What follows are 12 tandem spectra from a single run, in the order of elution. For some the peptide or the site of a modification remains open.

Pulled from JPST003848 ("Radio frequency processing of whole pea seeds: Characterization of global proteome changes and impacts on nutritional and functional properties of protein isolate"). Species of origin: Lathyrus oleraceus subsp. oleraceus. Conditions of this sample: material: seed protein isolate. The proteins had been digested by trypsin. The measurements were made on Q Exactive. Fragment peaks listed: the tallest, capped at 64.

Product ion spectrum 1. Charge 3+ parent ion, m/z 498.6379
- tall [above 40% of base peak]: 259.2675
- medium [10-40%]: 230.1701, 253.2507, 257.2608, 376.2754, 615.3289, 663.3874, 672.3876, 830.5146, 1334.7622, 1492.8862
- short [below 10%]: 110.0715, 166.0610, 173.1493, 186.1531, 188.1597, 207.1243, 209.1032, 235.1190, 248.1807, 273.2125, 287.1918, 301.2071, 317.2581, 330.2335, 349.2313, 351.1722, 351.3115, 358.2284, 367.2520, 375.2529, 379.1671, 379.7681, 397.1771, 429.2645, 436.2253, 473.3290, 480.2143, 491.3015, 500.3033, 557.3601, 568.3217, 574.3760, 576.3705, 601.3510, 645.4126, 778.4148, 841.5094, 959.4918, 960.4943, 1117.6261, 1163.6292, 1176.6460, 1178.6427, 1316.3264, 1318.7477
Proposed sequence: [+229.1629]-GAK[+229.1629]DATDK[+229.1629] via the M+1 peak, 0.99
Matched peaks: [(230.1701, "tag ion"), (287.1918, "b1"), (330.2335, "a2"), (358.2284, "b2"), (376.2754, "y1"), (491.3015, "y2"), (663.3874, "y4"), (778.4148, "y5"), (830.5146, "b4"), (1117.6261, "b7"), (1492.8862, "p")]

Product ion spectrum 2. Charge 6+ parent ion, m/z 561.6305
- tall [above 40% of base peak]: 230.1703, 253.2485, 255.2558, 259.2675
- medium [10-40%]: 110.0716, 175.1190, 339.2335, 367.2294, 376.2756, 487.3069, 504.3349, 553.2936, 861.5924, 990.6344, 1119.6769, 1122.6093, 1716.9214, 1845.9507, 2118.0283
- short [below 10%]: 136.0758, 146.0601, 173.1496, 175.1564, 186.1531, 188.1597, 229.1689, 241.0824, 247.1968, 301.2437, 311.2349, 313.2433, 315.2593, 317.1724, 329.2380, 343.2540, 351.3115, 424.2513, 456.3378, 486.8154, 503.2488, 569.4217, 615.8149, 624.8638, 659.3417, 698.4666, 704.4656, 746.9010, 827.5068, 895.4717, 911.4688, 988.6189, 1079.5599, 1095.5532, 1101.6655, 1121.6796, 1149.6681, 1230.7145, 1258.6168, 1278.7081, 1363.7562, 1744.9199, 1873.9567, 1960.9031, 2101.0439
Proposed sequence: [+229.1629]-HGEW[+15.9949]RPSYEK[+229.1629]QEDEEEK[+229.1629]QK[+229.1629], 0.50 / [+229.1629]-HGEWRP[+15.9949]SYEK[+229.1629]QEDEEEK[+229.1629]QK[+229.1629], 0.20
Too few site-determining ions to place the modification firmly.
Matched peaks (top candidate): [(110.0716, "imm H"), (136.0758, "imm Y"), (230.1703, "tag ion"), (339.2335, "a1"), (367.2294, "b1"), (376.2756, "y1"), (424.2513, "b2"), (486.8154, "y4-H2O 2+"), (487.3069, "y2-NH3"), (504.3349, "y2"), (553.2936, "b3"), (624.8638, "y6 2+"), (746.9010, "y8 2+"), (861.5924, "y3"), (911.4688, "b5"), (990.6344, "y4"), (1095.5532, "b7"), (1101.6655, "y5-H2O"), (1119.6769, "y5"), (1230.7145, "y6-H2O"), (1258.6168, "b8"), (1363.7562, "y7"), (1716.9214, "a10"), (1744.9199, "b10")]

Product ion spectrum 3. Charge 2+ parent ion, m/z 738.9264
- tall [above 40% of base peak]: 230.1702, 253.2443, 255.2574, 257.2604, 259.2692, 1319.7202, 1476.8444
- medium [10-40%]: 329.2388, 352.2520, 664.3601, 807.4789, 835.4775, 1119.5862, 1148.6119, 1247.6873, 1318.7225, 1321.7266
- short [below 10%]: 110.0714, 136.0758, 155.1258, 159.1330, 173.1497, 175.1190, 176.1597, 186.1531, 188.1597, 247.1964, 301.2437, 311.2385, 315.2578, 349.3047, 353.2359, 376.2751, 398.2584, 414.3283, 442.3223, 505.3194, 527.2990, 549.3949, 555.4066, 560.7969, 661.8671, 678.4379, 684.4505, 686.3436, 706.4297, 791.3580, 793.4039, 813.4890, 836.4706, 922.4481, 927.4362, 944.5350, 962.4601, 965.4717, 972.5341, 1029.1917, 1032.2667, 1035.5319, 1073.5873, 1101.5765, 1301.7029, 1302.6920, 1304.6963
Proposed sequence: [+229.1629]-VLLEEHEK[+229.1629] with a sodium ion in place of a proton (+21.982 Da); the site is not settled, 0.40
Matched peaks: [(110.0714, "imm H"), (230.1702, "tag ion"), (301.2437, "a1"), (329.2388, "b1"), (376.2751, "y1"), (414.3283, "a2"), (442.3223, "b2"), (527.2990, "y2"), (555.4066, "b3"), (664.3601, "y3"), (684.4505, "b4"), (793.4039, "y4"), (813.4890, "b5"), (922.4481, "y5"), (1035.5319, "y6"), (1073.5873, "a7"), (1101.5765, "b7"), (1148.6119, "y7"), (1476.8444, "p")]

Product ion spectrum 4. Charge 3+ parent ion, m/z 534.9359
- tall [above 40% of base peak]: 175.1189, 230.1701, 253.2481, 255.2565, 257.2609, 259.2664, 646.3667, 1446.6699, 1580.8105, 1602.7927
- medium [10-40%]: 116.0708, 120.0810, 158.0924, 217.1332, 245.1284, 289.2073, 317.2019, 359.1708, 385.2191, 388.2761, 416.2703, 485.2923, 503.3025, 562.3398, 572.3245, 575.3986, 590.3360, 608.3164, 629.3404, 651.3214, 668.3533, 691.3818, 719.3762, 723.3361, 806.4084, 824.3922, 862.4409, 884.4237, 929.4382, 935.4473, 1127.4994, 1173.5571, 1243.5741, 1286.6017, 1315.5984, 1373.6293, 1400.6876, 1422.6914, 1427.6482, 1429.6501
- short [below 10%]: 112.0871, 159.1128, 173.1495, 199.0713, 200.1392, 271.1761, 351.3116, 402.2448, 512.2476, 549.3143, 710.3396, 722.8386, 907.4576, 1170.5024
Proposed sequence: [+229.1629]-SVSSESEPFNLR, carrying a sodium ion in place of a proton (+21.982 Da) at an undetermined site, 0.90
Matched peaks: [(112.0871, "imm R-NH3"), (120.0810, "imm F"), (158.0924, "y1-NH3"), (175.1189, "y1"), (230.1701, "tag ion"), (271.1761, "y2-NH3"), (289.2073, "a1"), (317.2019, "b1"), (359.1708, "internal-PFN"), (385.2191, "y3-NH3"), (388.2761, "a2"), (402.2448, "y3"), (416.2703, "b2"), (485.2923, "b3-H2O"), (503.3025, "b3"), (549.3143, "y4"), (562.3398, "a4"), (572.3245, "b4-H2O"), (590.3360, "b4"), (629.3404, "y5-NH3"), (646.3667, "y5"), (691.3818, "a5"), (719.3762, "b5"), (806.4084, "b6"), (884.4237, "y7"), (1170.5024, "y10-NH3"), (1286.6017, "y11"), (1315.5984, "b10"), (1602.7927, "p")]

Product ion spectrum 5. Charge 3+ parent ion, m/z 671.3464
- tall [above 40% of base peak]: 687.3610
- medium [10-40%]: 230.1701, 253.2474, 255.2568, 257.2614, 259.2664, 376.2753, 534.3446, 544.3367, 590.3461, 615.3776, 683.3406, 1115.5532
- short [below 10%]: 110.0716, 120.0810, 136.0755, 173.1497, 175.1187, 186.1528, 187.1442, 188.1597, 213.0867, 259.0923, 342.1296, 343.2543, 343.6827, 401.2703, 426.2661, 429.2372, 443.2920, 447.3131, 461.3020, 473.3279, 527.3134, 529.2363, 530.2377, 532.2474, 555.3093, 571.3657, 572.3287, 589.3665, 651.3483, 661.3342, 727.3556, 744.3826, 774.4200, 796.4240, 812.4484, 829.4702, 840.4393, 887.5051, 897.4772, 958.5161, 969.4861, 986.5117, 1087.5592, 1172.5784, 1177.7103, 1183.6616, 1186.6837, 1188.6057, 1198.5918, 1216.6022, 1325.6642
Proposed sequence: [+229.1629]-GREN[+0.9840]GLEETIC[+45.9877]SAK[+229.1629], 0.90
Matched peaks: [(230.1701, "tag ion"), (259.0923, "internal-EE"), (376.2753, "y1"), (426.2661, "b2-NH3"), (429.2372, "b6 2+"), (443.2920, "b2"), (447.3131, "y2"), (534.3446, "y3"), (544.3367, "a3"), (555.3093, "b3-NH3"), (683.3406, "y4"), (687.3610, "b4"), (727.3556, "b5-NH3"), (744.3826, "b5"), (796.4240, "y5"), (840.4393, "b6-NH3"), (897.4772, "y6"), (958.5161, "a7"), (969.4861, "b7-NH3"), (986.5117, "b7"), (1087.5592, "a8"), (1115.5532, "b8"), (1188.6057, "a9"), (1198.5918, "b9-H2O"), (1216.6022, "b9"), (1325.6642, "y10")]

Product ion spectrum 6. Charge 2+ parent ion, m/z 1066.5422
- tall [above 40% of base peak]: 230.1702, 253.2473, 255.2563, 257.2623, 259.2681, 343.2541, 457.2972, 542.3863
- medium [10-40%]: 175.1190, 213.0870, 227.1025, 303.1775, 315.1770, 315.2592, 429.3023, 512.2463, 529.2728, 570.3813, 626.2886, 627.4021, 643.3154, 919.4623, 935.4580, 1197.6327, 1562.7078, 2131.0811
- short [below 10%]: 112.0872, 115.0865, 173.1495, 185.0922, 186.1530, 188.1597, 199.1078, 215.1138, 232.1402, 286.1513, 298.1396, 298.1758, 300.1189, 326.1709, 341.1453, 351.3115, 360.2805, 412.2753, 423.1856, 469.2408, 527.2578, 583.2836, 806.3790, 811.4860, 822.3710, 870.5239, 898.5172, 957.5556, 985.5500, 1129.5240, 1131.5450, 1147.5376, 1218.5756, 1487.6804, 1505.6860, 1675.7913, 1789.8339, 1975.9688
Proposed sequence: no reliable match

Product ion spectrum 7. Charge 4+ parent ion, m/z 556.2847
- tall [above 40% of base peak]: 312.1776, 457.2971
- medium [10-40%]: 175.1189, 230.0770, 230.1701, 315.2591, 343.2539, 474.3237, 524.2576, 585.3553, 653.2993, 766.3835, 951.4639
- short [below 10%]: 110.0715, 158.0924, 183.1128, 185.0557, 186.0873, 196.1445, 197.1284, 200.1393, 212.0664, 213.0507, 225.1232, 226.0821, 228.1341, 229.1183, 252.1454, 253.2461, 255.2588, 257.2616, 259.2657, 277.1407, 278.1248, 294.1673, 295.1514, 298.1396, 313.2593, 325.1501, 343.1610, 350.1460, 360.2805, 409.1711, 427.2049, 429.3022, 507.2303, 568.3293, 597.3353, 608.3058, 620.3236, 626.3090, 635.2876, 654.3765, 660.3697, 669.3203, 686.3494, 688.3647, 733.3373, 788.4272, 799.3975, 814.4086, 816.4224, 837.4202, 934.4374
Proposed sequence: [+229.1629]-LNQCQLDNINALEPDHR, 0.90
Matched peaks: [(110.0715, "imm H"), (158.0924, "y1-NH3"), (175.1189, "y1"), (186.0873, "internal-NA"), (200.1393, "internal-NI-CO"), (228.1341, "internal-NI"), (229.1183, "internal-LD"), (230.0770, "internal-DN"), (230.1701, "tag ion"), (294.1673, "y2-H2O"), (295.1514, "y2-NH3"), (312.1776, "y2"), (315.2591, "a1"), (343.1610, "internal-LDN"), (343.2539, "b1"), (350.1460, "internal-PDH"), (427.2049, "y3"), (429.3022, "a2"), (457.2971, "b2"), (507.2303, "y4-NH3"), (524.2576, "y4"), (568.3293, "b3-NH3"), (585.3553, "b3"), (635.2876, "y5-H2O"), (653.2993, "y5"), (660.3697, "a4"), (688.3647, "b4"), (766.3835, "y6"), (788.4272, "a5"), (799.3975, "b5-NH3"), (816.4224, "b5"), (837.4202, "y7"), (934.4374, "y8-NH3"), (951.4639, "y8")]

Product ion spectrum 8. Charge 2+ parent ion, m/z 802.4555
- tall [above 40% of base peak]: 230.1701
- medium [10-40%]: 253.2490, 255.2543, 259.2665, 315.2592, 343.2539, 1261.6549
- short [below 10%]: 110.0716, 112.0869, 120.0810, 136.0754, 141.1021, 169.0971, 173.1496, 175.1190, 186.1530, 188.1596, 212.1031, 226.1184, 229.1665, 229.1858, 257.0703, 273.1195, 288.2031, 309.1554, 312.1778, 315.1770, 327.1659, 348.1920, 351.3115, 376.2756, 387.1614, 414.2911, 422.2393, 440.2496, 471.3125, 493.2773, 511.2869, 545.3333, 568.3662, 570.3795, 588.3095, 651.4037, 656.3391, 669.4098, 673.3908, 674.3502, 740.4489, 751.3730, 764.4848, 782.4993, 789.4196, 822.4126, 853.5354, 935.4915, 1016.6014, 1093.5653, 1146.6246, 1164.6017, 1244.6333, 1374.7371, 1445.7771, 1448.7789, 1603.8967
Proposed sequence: [+229.1629]-LPAGTIAYLANRD, 0.99
Matched peaks: [(112.0869, "imm R-NH3"), (136.0754, "imm Y"), (226.1184, "internal-PAG"), (230.1701, "tag ion"), (273.1195, "y2-NH3"), (315.2592, "a1"), (327.1659, "internal-PAGT"), (343.2539, "b1"), (348.1920, "internal-IAY"), (387.1614, "y3-NH3"), (440.2496, "internal-PAGTI"), (511.2869, "internal-PAGTIA"), (568.3662, "b4"), (588.3095, "y5"), (651.4037, "b5-H2O"), (669.4098, "b5"), (751.3730, "y6"), (764.4848, "b6-H2O"), (782.4993, "b6"), (822.4126, "y7"), (853.5354, "b7"), (935.4915, "y8"), (1016.6014, "b8"), (1093.5653, "y10"), (1164.6017, "y11"), (1244.6333, "y12-NH3"), (1261.6549, "y12"), (1603.8967, "p")]

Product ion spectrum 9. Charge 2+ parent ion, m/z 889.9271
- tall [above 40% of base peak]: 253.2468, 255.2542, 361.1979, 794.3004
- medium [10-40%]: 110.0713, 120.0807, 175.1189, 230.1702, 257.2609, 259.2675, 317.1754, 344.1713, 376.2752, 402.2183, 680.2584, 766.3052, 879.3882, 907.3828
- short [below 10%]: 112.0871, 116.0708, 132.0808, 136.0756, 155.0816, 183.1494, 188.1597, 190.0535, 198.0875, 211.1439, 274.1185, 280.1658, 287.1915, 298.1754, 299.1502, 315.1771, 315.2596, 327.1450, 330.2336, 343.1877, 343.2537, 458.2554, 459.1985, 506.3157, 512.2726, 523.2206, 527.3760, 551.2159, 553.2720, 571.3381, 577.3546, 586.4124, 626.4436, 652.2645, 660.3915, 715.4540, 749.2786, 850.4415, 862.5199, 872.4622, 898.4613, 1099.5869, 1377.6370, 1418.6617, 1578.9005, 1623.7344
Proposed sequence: [+229.1629]-GDC[+45.9877]ENLPLSVDWR, 0.90
Matched peaks: [(112.0871, "imm R-NH3"), (175.1189, "y1"), (230.1702, "tag ion"), (280.1658, "internal-PLS-H2O"), (287.1915, "b1"), (298.1754, "internal-PLS"), (343.1877, "y2-H2O"), (344.1713, "y2-NH3"), (361.1979, "y2"), (402.2183, "b2"), (459.1985, "y3-NH3"), (512.2726, "internal-PLSVD"), (523.2206, "a3"), (551.2159, "b3"), (652.2645, "a4"), (680.2584, "b4"), (766.3052, "a5"), (794.3004, "b5"), (872.4622, "y7"), (879.3882, "a6"), (907.3828, "b6"), (1099.5869, "y9"), (1377.6370, "y11")]

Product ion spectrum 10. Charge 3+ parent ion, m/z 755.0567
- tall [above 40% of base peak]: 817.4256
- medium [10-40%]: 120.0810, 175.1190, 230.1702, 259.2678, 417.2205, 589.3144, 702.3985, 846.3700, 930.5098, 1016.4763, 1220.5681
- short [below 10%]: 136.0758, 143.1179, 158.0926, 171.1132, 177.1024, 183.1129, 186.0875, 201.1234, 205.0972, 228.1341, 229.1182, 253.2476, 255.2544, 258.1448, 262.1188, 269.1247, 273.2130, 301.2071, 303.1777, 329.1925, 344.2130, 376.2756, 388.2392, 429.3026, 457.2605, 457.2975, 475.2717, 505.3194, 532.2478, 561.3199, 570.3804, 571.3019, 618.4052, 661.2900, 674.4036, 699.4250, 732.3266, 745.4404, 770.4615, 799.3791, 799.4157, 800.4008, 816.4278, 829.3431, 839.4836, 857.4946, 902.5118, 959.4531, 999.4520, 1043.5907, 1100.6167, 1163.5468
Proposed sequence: [+229.1629]-ASSNLDLLGFGINAEN[+0.9840]NQR, 0.98
Matched peaks: [(120.0810, "imm F"), (143.1179, "internal-LG-CO"), (158.0926, "y1-NH3"), (171.1132, "internal-LG"), (175.1190, "y1"), (177.1024, "internal-GF-CO"), (186.0875, "internal-NA"), (201.1234, "internal-LD-CO"), (205.0972, "internal-GF"), (228.1341, "internal-NL"), (229.1182, "internal-LD"), (230.1702, "tag ion"), (262.1188, "internal-GFG"), (273.2130, "a1"), (301.2071, "b1"), (303.1777, "y2"), (388.2392, "b2"), (417.2205, "y3"), (457.2605, "b3-H2O"), (475.2717, "b3"), (532.2478, "y4"), (561.3199, "a4"), (571.3019, "b4-H2O"), (589.3144, "b4"), (661.2900, "y5"), (674.4036, "a5"), (702.3985, "b5"), (732.3266, "y6"), (799.4157, "b6-H2O"), (800.4008, "b6-NH3"), (817.4256, "b6"), (829.3431, "y7-NH3"), (846.3700, "y7"), (902.5118, "a7"), (930.5098, "b7"), (959.4531, "y8"), (999.4520, "y9-NH3"), (1016.4763, "y9"), (1043.5907, "b8"), (1100.6167, "b9"), (1163.5468, "y10"), (1220.5681, "y11")]

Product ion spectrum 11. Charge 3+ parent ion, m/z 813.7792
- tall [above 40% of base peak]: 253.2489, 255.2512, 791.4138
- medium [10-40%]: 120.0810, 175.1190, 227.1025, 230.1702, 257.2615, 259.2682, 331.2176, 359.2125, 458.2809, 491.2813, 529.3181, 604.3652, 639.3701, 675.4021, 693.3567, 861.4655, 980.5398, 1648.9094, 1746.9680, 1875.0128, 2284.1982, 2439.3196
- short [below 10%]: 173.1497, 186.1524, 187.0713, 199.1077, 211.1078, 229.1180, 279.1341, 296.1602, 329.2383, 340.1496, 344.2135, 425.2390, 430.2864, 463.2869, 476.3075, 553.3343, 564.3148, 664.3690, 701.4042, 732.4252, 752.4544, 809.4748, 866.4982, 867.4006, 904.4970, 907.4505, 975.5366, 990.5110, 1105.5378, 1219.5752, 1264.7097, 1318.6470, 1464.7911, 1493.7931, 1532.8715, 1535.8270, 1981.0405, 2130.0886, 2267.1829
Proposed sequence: [+229.1629]-EVAFDIAAEK[+229.1629]VDEVFE[+14.0157]R, 0.85
Matched peaks: [(120.0810, "imm F"), (175.1190, "y1"), (230.1702, "tag ion"), (331.2176, "a1"), (359.2125, "b1"), (430.2864, "a2"), (458.2809, "b2"), (529.3181, "b3"), (564.3148, "y4"), (693.3567, "y5"), (701.4042, "internal-EK[+229.1629]VD"), (791.4138, "b5"), (904.4970, "b6"), (907.4505, "y7"), (975.5366, "b7"), (1264.7097, "y8"), (1464.7911, "y10"), (1532.8715, "b10"), (1535.8270, "y11"), (1648.9094, "y12"), (1746.9680, "b12"), (2439.3196, "p")]

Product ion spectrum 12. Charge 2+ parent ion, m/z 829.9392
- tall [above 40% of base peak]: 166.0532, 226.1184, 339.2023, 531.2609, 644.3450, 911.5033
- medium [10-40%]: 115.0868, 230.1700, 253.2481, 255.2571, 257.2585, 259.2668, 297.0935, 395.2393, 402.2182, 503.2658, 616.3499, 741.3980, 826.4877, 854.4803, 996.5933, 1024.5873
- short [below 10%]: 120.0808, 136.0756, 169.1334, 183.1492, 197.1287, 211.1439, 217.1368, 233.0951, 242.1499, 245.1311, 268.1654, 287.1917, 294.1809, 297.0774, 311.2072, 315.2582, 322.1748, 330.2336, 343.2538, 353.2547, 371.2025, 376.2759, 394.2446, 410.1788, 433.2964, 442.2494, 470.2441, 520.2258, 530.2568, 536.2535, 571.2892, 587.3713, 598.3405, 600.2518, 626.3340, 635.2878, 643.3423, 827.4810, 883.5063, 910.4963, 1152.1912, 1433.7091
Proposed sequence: [+229.1629]-GDELPLGIPQLMM[+15.9949], 0.80 / [+229.1629]-GDELPLGIPQLM[+15.9949]M, 0.20
Too few site-determining ions to place the modification firmly.
Matched peaks (top candidate): [(166.0532, "y1"), (183.1492, "internal-LP-CO"), (211.1439, "internal-LP"), (217.1368, "internal-LM-CO"), (226.1184, "internal-PQ"), (230.1700, "tag ion"), (233.0951, "y2-CH4SO"), (242.1499, "internal-QL"), (245.1311, "internal-LM"), (268.1654, "internal-PLG"), (287.1917, "b1"), (297.0935, "y2"), (339.2023, "internal-IPQ"), (402.2182, "b2"), (410.1788, "y3"), (470.2441, "internal-PQLM"), (503.2658, "a3"), (520.2258, "y4-H2O"), (531.2609, "b3"), (571.2892, "y5-CH4SO"), (616.3499, "a4"), (626.3340, "b4-H2O"), (635.2878, "y5"), (644.3450, "b4"), (741.3980, "b5"), (826.4877, "a6"), (854.4803, "b6"), (883.5063, "a7"), (911.5033, "b7"), (996.5933, "a8"), (1024.5873, "b8")]